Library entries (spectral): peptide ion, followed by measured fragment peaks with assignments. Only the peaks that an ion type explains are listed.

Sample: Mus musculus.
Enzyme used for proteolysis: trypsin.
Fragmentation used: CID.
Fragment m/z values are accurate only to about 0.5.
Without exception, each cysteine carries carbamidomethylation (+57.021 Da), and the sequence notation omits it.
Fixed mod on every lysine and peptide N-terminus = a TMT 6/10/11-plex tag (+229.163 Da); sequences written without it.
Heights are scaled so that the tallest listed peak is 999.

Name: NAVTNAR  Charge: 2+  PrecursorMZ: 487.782
[
157.98 (67) [y1-NH3]
175.10 (143) [y1]
246.16 (34) [y2]
343.14 (95) [y3-NH3]
344.12 (164) [b1]
360.08 (31) [y3]
387.17 (44) [a2]
415.06 (190) [b2]
416.06 (39) [b2 isotope]
444.07 (55) [y4-NH3]
478.92 (999) [precursor-H2O++]
514.16 (436) [b3]
515.05 (71) [b3 isotope]
560.12 (121) [y5]
597.14 (37) [b4-H2O]
615.09 (230) [b4]
616.15 (35) [b4 isotope]
631.14 (218) [y6]
632.21 (71) [y6 isotope]
729.18 (310) [b5]
730.29 (50) [b5 isotope]
800.21 (333) [b6]
801.32 (64) [b6 isotope]
]
Posterior probability: 0.99

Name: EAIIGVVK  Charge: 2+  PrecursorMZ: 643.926
[
331.21 (103) [a1]
359.19 (285) [b1]
376.22 (386) [y1]
430.18 (428) [b2]
475.21 (402) [y2]
515.19 (60) [a3]
543.31 (797) [b3]
574.25 (119) [y3]
631.37 (999) [y4]
634.83 (819) [precursor-H2O++]
656.19 (504) [b4]
713.21 (139) [b5]
744.22 (814) [y5]
745.30 (101) [y5 isotope]
812.30 (381) [b6]
813.38 (64) [b6 isotope]
857.49 (294) [y6]
911.30 (287) [b7]
928.41 (244) [y7]
]
Posterior probability: 0.99

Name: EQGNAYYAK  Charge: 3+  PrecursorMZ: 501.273
[
305.82 (237) [y3++]
365.39 (84) [b5++]
376.23 (273) [y1]
377.20 (52) [y1 isotope]
387.43 (88) [y4++]
447.01 (999) [y2 or b6++]
495.48 (198) [precursor-H2O+++]
528.46 (799) [b7++]
563.93 (501) [b8++]
610.21 (303) [y3]
611.20 (115) [y3 isotope]
658.17 (25) [b4]
729.19 (126) [b5]
730.18 (52) [b5 isotope]
773.23 (32) [y4]
892.16 (149) [b6]
893.24 (99) [b6 isotope]
]
Posterior probability: 0.99

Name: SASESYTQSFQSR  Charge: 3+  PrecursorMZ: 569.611
[
262.11 (75) [y2]
390.11 (76) [y3]
427.03 (71) [y7++]
469.12 (86) [b7-H2O++]
478.18 (271) [b7++]
508.73 (25) [y8++]
533.22 (101) [b8-H2O++]
537.27 (170) [y4]
542.13 (82) [b8++]
563.54 (999) [precursor-H2O+++]
585.70 (213) [b9++]
604.13 (32) [b4]
624.11 (191) [y5]
625.17 (32) [y5 isotope]
650.18 (185) [b10-H2O++]
659.34 (45) [b10++]
691.15 (39) [b5]
723.26 (78) [b11++]
752.16 (92) [y6]
853.12 (54) [y7]
854.13 (123) [b6]
855.13 (23) [b6 isotope]
]
Posterior probability: 0.99